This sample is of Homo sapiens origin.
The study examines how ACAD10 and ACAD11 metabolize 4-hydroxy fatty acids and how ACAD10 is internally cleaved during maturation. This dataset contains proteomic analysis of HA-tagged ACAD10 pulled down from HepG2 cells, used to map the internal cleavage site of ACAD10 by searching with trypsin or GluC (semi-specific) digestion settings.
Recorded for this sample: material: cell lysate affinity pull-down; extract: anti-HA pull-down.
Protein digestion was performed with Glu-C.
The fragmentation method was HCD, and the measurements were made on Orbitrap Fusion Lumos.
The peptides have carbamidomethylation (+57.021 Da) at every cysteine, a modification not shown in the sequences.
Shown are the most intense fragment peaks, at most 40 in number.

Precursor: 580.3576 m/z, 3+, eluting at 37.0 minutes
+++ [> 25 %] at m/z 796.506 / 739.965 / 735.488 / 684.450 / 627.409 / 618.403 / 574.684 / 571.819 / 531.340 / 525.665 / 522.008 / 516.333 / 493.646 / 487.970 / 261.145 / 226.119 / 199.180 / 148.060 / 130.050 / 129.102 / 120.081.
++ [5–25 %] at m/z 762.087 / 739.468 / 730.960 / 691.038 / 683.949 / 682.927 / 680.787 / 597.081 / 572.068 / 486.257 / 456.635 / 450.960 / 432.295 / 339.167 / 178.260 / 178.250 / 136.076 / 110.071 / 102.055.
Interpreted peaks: [(102.055, "Imm-E"), (130.050, "y1-H2O"), (136.076, "Imm-Y"), (148.060, "y1"), (226.119, "internal-PQ"), (261.145, "y2"), (432.295, "b7++"), (486.257, "y4"), (574.684, "precursor-NH3+++"), (618.403, "b10-H2O++"), (627.409, "b10++"), (730.960, "b12-H2O++"), (735.488, "b6"), (739.965, "b12++"), (796.506, "b13++")]
Best candidate: [-17.0265]-QLLRLKKYKVPQLE
Estimated confidence: fairly high, 90%
Runners-up: nothing close
Modified residues: cyclisation to pyroglutamate on the N-terminus; Bond coverage: 5 of 13; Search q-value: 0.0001; From protein: Alpha-S1-casein (CSN1S1, P02662); Position in protein: 112-125; Species: Bos taurus